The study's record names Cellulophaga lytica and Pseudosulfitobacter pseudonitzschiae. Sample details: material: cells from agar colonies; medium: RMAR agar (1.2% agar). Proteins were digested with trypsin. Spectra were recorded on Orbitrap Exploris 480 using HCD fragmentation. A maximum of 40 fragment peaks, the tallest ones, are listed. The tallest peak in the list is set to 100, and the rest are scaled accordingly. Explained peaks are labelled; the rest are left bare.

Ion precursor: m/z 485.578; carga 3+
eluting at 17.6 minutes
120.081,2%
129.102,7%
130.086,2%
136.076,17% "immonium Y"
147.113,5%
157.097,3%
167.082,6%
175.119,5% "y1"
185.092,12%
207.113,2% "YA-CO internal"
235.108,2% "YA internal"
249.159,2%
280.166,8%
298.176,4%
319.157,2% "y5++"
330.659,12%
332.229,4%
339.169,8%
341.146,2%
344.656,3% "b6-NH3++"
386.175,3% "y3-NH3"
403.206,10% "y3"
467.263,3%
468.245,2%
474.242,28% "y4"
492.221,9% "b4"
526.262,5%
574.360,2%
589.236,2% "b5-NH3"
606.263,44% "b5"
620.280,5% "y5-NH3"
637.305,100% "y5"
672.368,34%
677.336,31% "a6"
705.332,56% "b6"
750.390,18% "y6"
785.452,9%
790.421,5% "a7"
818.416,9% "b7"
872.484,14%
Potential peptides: {"GRYDNVIYANNR": 0.99}
Modifications: none; Intensity explained: 70%; Bonds covered: 7 of 11; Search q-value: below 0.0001; Protein: Prolyl-tRNA synthetase (Celly_2306, F0RGD5); Position in protein: 120-131; Observed mass: 1453.712 Da; Order taken from the database: G1-D4